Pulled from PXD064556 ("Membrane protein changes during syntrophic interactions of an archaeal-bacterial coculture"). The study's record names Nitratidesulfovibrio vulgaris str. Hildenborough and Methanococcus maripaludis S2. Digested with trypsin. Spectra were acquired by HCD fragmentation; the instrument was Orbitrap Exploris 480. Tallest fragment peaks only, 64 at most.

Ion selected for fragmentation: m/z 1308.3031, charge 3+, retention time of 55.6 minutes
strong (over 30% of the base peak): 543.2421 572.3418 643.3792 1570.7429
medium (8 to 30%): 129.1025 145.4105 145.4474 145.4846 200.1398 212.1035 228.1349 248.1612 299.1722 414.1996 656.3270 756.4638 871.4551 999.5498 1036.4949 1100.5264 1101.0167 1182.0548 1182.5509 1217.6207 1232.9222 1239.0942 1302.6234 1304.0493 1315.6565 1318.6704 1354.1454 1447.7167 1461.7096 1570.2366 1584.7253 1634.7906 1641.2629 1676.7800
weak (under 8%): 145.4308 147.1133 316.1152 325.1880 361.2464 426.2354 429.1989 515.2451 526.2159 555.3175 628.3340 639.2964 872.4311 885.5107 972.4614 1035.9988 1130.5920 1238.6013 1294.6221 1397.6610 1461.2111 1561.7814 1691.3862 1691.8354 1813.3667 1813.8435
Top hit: NLADEIKSMYEYRESLQEYLETSMNEIAPNLTK
ID confidence: 0.99
Not ruled out: none close
Matched intensity: 70%
Cleavages seen: 23 of 32
From protein: RNA 2'-O-methyl modification protein (NOP5/NOP56) (MMP0596, Q6LZM8)
Order taken from the database: N1-L2, Y10-Q17, P29-N30
Peaks accounted for: y5 (572.3418) | y6 (643.3792) | b5 (543.2421) | a2 (200.1398) | b2 (228.1349) | precursor-NH3 3+ (1302.6234) | b6 (656.3270) | b19 2+ isotope (1182.5509) | b20 2+ isotope (1239.0942) | y12 (1318.6704) | y2 (248.1612) | y11 (1217.6207) | y24 2+ isotope (1461.7096) | b3 (299.1722) | b4 (414.1996) | y7 (756.4638) | b18 2+ (1100.5264) | y9 (999.5498) | b19 2+ (1182.0548) | y13 (1447.7167) | internal-PN (212.1035) | y26 2+ (1570.2366) | y1-H2O (129.1025) | b8 (871.4551) | b17 2+ isotope (1036.4949) | y10 (1130.5920) | internal-PNL (325.1880) | a6 (628.3340) | y3 (361.2464) | b20 2+ (1238.6013) | b5-NH3 (526.2159) | y5-NH3 (555.3175) | internal-PNLT (426.2354) | y1 (147.1133) | b6-NH3 (639.2964) | internal-ADE (316.1152) | b17 2+ (1035.9988) | y24 2+ (1461.2111) | y8 (885.5107) | internal-LADE (429.1989) | a5 (515.2451)